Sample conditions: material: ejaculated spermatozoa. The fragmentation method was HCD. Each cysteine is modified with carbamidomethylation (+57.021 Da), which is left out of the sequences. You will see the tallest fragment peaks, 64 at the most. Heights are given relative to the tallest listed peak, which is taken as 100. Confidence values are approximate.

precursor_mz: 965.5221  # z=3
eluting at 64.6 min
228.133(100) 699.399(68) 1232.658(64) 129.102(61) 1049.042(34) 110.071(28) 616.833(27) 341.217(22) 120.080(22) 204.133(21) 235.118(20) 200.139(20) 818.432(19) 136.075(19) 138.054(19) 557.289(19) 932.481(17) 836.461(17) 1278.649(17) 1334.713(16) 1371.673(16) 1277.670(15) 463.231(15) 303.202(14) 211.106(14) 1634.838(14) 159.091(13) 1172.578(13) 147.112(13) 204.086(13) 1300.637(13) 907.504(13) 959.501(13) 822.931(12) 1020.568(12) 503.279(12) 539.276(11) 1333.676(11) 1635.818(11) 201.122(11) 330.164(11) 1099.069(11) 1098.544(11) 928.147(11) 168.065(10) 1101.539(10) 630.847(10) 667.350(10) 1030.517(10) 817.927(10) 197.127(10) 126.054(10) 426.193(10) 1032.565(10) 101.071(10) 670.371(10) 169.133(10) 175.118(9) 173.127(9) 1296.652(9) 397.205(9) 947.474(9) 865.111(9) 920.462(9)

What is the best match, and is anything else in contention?
INLSELKPHIN[Deamidated]GPFTPDLAHPVAEVGK, probability 99%

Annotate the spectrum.
147.11 is y1, 204.13 is y2, 303.20 is y3, 503.28 is y5, 699.40 is y7, 836.46 is y8, 907.50 is y9, 1020.57 is y10, 1232.66 is y12, 616.83 is y12++, 667.35 is y13++, 1634.84 is y16, 817.93 is y16++, 1049.04 is y20++, 1277.67 is y24++, 228.13 is b2, 341.22 is b3, 557.29 is b5, 670.37 is b6, 630.85 is b11++, 129.10 is y1-H2O, 211.11 is b2-NH3, 539.28 is b5-H2O, 822.93 is b15-H2O++, 200.14 is a2, 959.50 is parent-H2O+++, 169.13 is int(PV-CO), 173.13 is int(LS-CO), 197.13 is int(PV), 201.12 is int(LS), 235.12 is int(PH), 330.16 is int(LSE), 397.21 is int(PDLA), 463.23 is int(PHIN[Deamidated]), 110.07 is immonium H, 120.08 is immonium F, 818.43 is y16++ 13C

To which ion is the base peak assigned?
m/z 228.133 corresponds to b2, i.e. the first 2 residues (IN), charge 1+.

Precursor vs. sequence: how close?
The expected m/z is 965.5185, making the error +3.7 ppm.